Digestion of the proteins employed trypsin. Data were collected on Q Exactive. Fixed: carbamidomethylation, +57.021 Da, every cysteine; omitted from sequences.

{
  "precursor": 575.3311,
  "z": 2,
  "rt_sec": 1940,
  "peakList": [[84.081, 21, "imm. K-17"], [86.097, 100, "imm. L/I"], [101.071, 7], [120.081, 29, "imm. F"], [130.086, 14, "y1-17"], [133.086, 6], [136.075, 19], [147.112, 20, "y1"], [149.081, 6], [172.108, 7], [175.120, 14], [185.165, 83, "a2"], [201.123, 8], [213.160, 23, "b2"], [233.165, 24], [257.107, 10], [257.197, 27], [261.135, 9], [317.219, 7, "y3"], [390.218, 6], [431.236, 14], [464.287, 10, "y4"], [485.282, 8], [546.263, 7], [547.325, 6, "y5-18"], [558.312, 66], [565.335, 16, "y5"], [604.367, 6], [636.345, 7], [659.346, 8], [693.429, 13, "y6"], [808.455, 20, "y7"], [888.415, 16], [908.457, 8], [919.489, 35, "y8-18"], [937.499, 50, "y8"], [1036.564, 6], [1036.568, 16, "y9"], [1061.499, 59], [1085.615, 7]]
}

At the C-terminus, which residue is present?
Lysine [K].

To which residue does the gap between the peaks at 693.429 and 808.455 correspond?
gap=115.026; residue=aspartate (D); residue mass=115.027

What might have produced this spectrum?
LVEDKTFGLK
Match confidence: 99%